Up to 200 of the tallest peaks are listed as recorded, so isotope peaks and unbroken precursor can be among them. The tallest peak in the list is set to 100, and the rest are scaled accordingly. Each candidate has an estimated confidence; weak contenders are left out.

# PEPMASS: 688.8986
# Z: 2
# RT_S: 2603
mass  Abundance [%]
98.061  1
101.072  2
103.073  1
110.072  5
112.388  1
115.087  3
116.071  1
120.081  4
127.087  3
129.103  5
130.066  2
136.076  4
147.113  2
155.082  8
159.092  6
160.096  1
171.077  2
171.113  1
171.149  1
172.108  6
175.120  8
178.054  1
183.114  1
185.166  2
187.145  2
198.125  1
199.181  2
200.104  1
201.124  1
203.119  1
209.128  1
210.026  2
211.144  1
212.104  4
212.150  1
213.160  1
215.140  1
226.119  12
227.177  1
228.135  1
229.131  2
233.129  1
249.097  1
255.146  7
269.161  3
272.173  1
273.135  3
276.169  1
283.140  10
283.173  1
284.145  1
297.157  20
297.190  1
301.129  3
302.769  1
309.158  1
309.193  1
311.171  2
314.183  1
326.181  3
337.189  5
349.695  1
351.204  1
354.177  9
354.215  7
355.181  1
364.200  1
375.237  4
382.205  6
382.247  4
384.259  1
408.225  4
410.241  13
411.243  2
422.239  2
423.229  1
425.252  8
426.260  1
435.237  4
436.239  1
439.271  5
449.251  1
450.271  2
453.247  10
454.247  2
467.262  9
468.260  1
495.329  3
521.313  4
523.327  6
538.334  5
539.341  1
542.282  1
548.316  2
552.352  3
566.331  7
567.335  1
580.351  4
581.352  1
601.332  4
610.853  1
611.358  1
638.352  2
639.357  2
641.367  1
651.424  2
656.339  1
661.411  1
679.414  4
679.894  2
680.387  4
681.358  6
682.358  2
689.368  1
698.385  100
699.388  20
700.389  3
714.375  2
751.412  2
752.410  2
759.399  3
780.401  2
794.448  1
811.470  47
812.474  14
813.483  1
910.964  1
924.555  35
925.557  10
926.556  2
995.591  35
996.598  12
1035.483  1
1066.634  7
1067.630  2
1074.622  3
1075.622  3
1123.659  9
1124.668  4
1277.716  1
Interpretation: VGPGAAILPPEVTR (prob. 99%)
PTMs: none | Formula: C62H105N17O18 | Calculated mass: 1375.7823 Da | Mass error: +0.2 ppm | Intensity explained: 71% | Backbone bonds with an ion: 12 of 13 | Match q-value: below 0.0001 | Protein: Chromosome 3, complete genome (FG06273.1, I1RQD2) | Residues: 19-32 | Measured neutral mass: 1375.783 Da | Stretches of unproven order: P10-E11
Fragment matches: 175.120 y1 +R, 276.169 y2 +T, 375.237 y3 +V, 601.332 y5 +PE, 698.385 y6 +P, 811.470 y7 +L, 924.555 y8 +I, 995.591 y9 +A, 1066.634 y10 +A, 1123.659 y11 +G, 610.853 y12 2+ +P, 1277.716 y13 +G, 311.171 b4, 453.247 b6 +AA, 566.331 b7 +I, 679.414 b8 +L, 681.358 y6-NH3, 794.448 y7-NH3, 364.200 b5-H2O, 435.237 b6-H2O, 548.316 b7-H2O, 661.411 b8-H2O, 129.103 a2, 425.252 a6, 538.334 a7, 651.424 a8, 679.894 prec-H2O 2+, 680.387 prec-NH3 2+, 127.087 internal-GP-CO, 155.082 internal-GP, 183.114 internal-VT-H2O, 199.181 internal-IL-CO, 200.104 internal-GAA, 201.124 internal-VT, 211.144 internal-LP, 212.104 internal-GPG, 226.119 internal-PGA, 227.177 internal-IL, 283.140 internal-GPGA, 297.157 internal-PGAA, 410.241 internal-PGAAI, 523.327 internal-PGAAIL, 284.145 internal-GPGA isotope, 411.243 internal-PGAAI isotope, 436.239 b6-H2O isotope, 454.247 b6 isotope, 539.341 a7 isotope, 567.335 b7 isotope, 611.358 y12 2+ isotope, 682.358 y6-NH3 isotope, 699.388 y6 isotope, 700.389 y6 2nd isotope, 812.474 y7 isotope, 813.483 y7 2nd isotope, 925.557 y8 isotope, 926.556 y8 2nd isotope, 996.598 y9 isotope, 1067.630 y10 isotope, 1124.668 y11 isotope

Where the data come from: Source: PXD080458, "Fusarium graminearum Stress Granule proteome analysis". Species of origin: Fusarium graminearum. The sample: extract: stress granule-enriched fraction. The protease here was trypsin. Instrument used: Q Exactive.